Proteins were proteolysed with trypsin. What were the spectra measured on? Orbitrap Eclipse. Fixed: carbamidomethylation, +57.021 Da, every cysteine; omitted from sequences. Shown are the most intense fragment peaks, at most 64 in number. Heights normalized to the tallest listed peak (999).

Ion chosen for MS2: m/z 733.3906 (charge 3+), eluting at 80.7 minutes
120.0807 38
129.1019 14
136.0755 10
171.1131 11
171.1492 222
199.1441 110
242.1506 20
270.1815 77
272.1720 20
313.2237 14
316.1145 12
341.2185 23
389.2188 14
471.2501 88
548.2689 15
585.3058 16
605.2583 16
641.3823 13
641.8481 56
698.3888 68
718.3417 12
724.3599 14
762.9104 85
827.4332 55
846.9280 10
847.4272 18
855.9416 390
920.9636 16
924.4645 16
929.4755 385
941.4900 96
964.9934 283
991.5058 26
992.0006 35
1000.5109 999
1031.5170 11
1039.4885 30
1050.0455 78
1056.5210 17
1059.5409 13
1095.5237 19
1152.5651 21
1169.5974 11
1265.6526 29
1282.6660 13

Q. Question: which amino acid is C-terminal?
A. Arginine [R].

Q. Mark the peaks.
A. y2 +PR = 272.1720 | y5 +VNR = 641.3823 | y8 +NGE = 941.4900 | y8++ = 471.2501 | y9 +D = 1056.5210 | y10 +L = 1169.5974 | y10++ = 585.3058 | y11++ +L = 641.8481 | y12++ +I = 698.3888 | y13++ +E = 762.9104 | y15++ +GE = 855.9416 | y16++ +F = 929.4755 | y17++ +A = 964.9934 | y18++ +A = 1000.5109 | y19++ +V = 1050.0455 | b2 +VV = 199.1441 | b3 +A = 270.1815 | b4 +A = 341.2185 | y8-NH3 = 924.4645 | y9-NH3 = 1039.4885 | y10-NH3 = 1152.5651 | y11-NH3 = 1265.6526 | y15-H2O++ = 846.9280 | y15-NH3++ = 847.4272 | y16-NH3++ = 920.9636 | y18-H2O++ = 991.5058 | y18-NH3++ = 992.0006 | a2 = 171.1492 | a4 = 313.2237 | int VA = 171.1131 | int VAA = 242.1506 | int GEE = 316.1145 | int VAAF = 389.2188 | immonium F = 120.0807

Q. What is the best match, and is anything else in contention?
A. VVAAFGEEILLDNGEVNRPR
Reliability: 99%

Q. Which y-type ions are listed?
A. y2, y5, y8, y9, y10, y11, y12, y13, y15, y16, y17, y18 and y19.

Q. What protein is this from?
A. HMA domain-containing protein (KIW84_031001, A0A9D5AWY6, Pisum sativum), residues 49 to 68.